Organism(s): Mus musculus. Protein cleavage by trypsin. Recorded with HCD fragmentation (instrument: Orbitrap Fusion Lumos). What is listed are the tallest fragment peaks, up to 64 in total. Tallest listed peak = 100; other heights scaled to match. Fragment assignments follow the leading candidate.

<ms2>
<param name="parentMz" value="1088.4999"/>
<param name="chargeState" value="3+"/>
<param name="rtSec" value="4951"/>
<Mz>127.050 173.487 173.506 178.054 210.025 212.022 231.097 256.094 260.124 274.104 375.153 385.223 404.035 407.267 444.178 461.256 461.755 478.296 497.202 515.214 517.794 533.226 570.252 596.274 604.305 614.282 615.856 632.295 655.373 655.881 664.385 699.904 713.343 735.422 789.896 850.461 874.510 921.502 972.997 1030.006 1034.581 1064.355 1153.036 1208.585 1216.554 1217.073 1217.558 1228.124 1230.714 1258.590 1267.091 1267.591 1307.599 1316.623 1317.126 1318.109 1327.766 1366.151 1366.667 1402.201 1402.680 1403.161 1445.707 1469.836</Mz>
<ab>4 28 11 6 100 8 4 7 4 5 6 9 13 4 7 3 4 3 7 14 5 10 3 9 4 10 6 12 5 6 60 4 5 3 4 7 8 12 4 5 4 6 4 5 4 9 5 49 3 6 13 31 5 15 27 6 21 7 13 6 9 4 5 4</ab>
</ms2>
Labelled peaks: 385.223: y3 | 850.461: y7 | 921.502: y8 | 461.256: y8 2+ | 1034.581: y9 | 517.794: y9 2+ | 1230.714: y11 | 615.856: y11 2+ | 1327.766: y12 | 664.385: y12 2+ | 699.904: y13 2+ | 1469.836: y14 | 735.422: y14 2+ | 1030.006: y19 2+ | 1216.554: y22 2+ | 1267.091: y23 2+ | 1316.623: y24 2+ | 1366.151: y25 2+ | 274.104: b3 | 375.153: b4 | 533.226: b6 | 632.295: b7 | 655.373: y12-H2O 2+ | 655.881: y12-NH3 2+ | 1258.590: y23-NH3 2+ | 1307.599: y24-H2O 2+ | 127.050: b2-H2O | 256.094: b3-H2O | 444.178: b5-H2O | 515.214: b6-H2O | 614.282: b7-H2O | 713.343: b8-H2O | 407.267: int PPVI | 461.755: y8 2+ 13C | 1267.591: y23 2+ 13C | 1317.126: y24 2+ 13C
Rank 1: GSETSAVVTEEDDDDEDAAPPVIAPRPDHTK
Estimated confidence: 99%
Other contenders: none close
Modified residues: none; Elemental formula: C135H211N37O57; Calculated monoisotopic mass: 3262.4750 Da; Mass error: +0.9 ppm; Cleavages seen: 15 of 30; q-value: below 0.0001; Species: Mus musculus; Residues whose order the peaks leave open: G1-E3, S5-A6, E10-D12, D13-D17, P21-V22, P25-D28, H29-K31